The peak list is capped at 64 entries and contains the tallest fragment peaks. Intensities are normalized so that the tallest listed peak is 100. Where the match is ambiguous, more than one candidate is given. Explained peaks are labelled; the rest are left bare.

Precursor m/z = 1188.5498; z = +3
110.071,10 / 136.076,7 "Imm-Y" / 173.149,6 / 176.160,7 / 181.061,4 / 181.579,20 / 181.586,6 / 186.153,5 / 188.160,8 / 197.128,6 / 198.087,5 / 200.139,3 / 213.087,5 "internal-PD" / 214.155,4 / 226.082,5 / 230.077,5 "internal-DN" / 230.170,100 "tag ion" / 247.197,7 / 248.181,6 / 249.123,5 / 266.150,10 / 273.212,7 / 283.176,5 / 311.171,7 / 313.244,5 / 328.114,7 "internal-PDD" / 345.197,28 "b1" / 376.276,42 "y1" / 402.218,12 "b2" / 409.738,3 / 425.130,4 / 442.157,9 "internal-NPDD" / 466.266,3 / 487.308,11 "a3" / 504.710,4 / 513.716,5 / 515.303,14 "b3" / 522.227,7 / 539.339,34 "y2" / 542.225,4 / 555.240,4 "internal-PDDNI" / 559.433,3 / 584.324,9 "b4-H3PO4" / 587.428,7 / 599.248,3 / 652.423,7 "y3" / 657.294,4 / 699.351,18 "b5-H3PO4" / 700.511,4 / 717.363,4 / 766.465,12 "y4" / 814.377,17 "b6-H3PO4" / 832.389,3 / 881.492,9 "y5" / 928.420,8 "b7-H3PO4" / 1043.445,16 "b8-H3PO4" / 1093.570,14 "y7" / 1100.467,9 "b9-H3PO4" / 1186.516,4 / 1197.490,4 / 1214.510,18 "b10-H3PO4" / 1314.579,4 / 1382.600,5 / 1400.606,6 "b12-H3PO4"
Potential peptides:
1. (tmt)-DGLS(ph)DDNDGNVSLIM(ox)NIEENPDDNIYK(tmt) [probable, 90%]
Modified residues: a TMT 6/10/11-plex tag on the N-terminus, phosphorylation on S4, oxidation on M15 and a TMT 6/10/11-plex tag on K27
Molecular formula: C140[13C]8H234N35[15N]2O60PS
Mass error: +5.9 ppm
Matched intensity: 66%
Source protein: Kelch domain-containing protein (PF3D7_1210600, Q8I5U3)
Position in protein: 643-669
Taxon: Plasmodium falciparum
Measured neutral mass: 3562.628 Da

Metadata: Organism(s): Plasmodium falciparum 3D7. The sample: strain: 3D7 DiCre PP7-HA:loxP; material: schizonts (saponin-lysed parasite pellet); medium: RPMI 1640 with Albumax II in human erythrocytes; extract: SMOAC phosphopeptide enrichment, basic reversed-phase fractionation; tmt channels: vehicle (DMSO) vs rapamycin-induced PP7 disruption, 5 each; fraction: fraction 4. The protease here was trypsin. Fragment spectra were generated by HCD and measured on Orbitrap Eclipse.